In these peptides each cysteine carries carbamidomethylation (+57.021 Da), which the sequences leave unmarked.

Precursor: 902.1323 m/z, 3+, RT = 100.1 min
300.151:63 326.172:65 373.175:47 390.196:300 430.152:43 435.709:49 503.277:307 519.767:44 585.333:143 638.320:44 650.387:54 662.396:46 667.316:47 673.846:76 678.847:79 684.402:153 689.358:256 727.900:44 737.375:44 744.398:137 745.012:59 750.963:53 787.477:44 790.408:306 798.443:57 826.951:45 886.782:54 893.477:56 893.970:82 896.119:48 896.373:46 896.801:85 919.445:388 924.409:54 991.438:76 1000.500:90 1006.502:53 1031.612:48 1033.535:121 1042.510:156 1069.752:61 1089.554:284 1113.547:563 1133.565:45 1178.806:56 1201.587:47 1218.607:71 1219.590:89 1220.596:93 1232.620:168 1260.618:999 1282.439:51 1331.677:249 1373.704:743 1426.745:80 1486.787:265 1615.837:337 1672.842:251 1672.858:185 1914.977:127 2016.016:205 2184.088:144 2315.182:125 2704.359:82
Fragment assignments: 390.20 [y3]; 503.28 [y4]; 689.36 [y5]; 790.41 [y6]; 919.45 [y7]; 1089.55 [y9]; 1218.61 [y10]; 1331.68 [y11]; 585.33 [b5]; 684.40 [b6]; 798.44 [b7]; 1042.51 [b9]; 1113.55 [b10]; 1260.62 [b11]; 1373.70 [b12]; 1486.79 [b13]; 1615.84 [b14]; 1672.86 [b15]; 893.48 [b16^2]; 1914.98 [b17]; 2016.02 [b18]; 2315.18 [b20]; 373.18 [y3-NH3]; 1426.75 [y12-H2O]; 678.85 [b12-NH3^2]; 2184.09 [b19-H2O]; 1232.62 [a11]; 896.12 [precursor-H2O^3]; 2704.36 [precursor]
Proposed peptide: RSDLIVNDEAFLLEGLETWIQDK
Conf.: 0.99
Mods: none; Error: -0.2 ppm; Share of listed intensity explained: 75%; Cleavages seen: 15 of 22; Residues the ladder does not order: R1-I5, D8-E9, Q21-K23

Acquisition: The enzyme used for digestion was trypsin. Instrument for these spectra: timsTOF Pro.